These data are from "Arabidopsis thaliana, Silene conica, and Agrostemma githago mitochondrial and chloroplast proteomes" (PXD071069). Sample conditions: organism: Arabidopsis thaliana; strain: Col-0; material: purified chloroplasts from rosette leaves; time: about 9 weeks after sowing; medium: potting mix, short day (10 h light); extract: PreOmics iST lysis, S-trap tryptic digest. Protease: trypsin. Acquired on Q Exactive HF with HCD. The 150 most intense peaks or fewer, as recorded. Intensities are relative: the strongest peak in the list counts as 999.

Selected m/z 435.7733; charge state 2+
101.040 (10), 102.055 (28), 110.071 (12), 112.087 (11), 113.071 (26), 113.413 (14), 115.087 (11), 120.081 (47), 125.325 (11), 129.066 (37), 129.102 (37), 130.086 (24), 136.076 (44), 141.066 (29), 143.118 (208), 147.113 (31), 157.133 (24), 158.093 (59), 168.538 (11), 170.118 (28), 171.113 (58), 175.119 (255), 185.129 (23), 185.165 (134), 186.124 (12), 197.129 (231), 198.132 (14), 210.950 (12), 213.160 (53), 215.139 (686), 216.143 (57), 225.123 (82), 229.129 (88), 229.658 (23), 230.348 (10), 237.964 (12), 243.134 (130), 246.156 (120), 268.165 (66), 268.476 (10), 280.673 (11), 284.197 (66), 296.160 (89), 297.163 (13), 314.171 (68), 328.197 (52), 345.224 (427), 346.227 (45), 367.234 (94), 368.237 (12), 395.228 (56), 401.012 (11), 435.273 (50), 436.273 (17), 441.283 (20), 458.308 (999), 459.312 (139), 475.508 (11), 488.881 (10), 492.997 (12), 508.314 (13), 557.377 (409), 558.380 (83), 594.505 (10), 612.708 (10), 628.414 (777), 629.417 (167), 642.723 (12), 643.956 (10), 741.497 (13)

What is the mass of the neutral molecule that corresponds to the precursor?
Taking the proton mass 1.00728 off the m/z and then multiplying by 2 gives 869.532 Da.

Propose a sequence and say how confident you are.
1) ELAVIVAR (99%)

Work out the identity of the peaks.
a1: 102.055
imm R-NH3: 112.087
int. AV-CO: 143.118
int. LA-CO: 157.133
y1-NH3: 158.093
int. AV: 171.113
y1: 175.119
int. LA: 185.129
int. VI-CO: 185.165
int. VI: 213.160
a2: 215.139
a2 M+1: 216.143
b2-H2O: 225.123
y2-NH3: 229.129
y4(2+): 229.658
b2: 243.134
y2: 246.156
int. LAV: 284.197
b3-H2O: 296.160
b3-H2O M+1: 297.163
b3: 314.171
y3-NH3: 328.197
y3: 345.224
y3 M+1: 346.227
b4-H2O: 395.228
y4-NH3: 441.283
y4: 458.308
y4 M+1: 459.312
b5-H2O: 508.314
y5: 557.377
y5 M+1: 558.380
y6: 628.414
y6 M+1: 629.417
y7: 741.497